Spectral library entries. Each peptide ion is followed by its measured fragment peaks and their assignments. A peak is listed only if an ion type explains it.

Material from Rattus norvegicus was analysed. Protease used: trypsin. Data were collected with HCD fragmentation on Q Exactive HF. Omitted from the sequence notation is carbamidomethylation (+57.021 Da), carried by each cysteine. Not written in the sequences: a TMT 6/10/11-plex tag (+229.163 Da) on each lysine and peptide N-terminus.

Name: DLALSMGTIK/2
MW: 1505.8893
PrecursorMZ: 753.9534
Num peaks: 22
230.171 999 cleaved tag
345.197 421 b1
376.276 708 y1
430.287 88 a2
458.282 264 b2
489.362 184 y2
501.327 80 a3
529.318 399 b3
590.409 60 y3
642.404 315 b4
647.432 251 y4
729.438 192 b5
744.953 150 p-H2O^2
778.473 164 y5
842.471 67 b6-H2O
860.482 105 b6
865.503 337 y6
978.593 214 y7
1018.550 93 b8
1049.631 133 y8
1131.619 63 b9
1162.703 111 y9
Estimated probability: 99%